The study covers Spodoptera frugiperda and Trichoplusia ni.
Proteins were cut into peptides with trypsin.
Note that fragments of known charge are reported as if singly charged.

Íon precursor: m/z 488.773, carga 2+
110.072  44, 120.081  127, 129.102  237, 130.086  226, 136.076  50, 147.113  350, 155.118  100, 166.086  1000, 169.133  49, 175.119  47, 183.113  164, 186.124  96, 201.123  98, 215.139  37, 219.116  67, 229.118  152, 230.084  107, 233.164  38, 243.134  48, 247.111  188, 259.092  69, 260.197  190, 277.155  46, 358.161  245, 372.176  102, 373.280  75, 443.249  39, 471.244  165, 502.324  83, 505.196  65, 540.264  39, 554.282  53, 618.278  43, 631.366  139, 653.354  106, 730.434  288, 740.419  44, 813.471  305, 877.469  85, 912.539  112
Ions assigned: 147.113 y1, 260.197 y2, 373.280 y3, 502.324 y4, 631.366 y5, 730.434 y6, 877.469 y7, 247.111 b2, 129.102 y1-H2O, 130.086 y1-NH3, 813.471 y7-CH4SO, 183.113 b2-CH4SO, 540.264 b5-CH4SO, 653.354 b6-CH4SO, 219.116 a2, 358.161 internal VEE, 372.176 internal EEL, 471.244 internal VEEL, 505.196 internal M(ox)VEE
Best match: VM(ox)VEELIK (prob. 99%)
Modified residues: oxidation on M2 | Theoretical neutral mass: 975.5311 Da | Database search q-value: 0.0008 | Organism: Spodoptera frugiperda | Residues whose order the peaks leave open: none